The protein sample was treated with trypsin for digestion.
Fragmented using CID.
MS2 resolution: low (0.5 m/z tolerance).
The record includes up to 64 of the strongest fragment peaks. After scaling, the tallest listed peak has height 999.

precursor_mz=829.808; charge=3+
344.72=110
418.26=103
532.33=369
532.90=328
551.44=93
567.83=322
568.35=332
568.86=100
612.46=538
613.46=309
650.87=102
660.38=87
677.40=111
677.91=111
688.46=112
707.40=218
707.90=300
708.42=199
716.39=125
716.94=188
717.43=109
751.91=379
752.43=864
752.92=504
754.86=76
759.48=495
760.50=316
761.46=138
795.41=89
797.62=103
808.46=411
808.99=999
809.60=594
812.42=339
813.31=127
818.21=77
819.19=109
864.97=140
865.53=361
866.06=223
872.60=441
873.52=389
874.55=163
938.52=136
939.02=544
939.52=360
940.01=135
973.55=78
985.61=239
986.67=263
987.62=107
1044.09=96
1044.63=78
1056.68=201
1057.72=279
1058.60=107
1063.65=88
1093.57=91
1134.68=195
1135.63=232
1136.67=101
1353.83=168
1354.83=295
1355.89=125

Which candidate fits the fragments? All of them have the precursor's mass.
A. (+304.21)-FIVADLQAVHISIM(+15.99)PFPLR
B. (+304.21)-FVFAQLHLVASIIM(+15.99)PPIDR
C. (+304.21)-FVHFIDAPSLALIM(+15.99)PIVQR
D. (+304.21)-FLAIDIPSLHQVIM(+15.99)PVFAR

Option: C; peptide: (+304.21)-FVHFIDAPSLALIM(+15.99)PIVQR. b and y ions matched in the spectrum: 3 for A, 5 for B, 22 for C and 3 for D.

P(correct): 99%
Peak annotations:
344.72	b3²⁺
418.26	b4²⁺
532.33	b6²⁺
551.44	b2
567.83	b7²⁺
612.46	y5
650.87	b9-H2O²⁺
677.40	y12²⁺
688.46	b3
716.39	b10²⁺
751.91	b11²⁺
759.48	y6
760.50	y6 M+1
808.46	b12²⁺
818.21	y15-H2O²⁺
864.97	b13²⁺
872.60	y7
939.02	b14²⁺
985.61	y8
1056.68	y9
1063.65	b6
1093.57	b17²⁺
1134.68	b7
1353.83	y12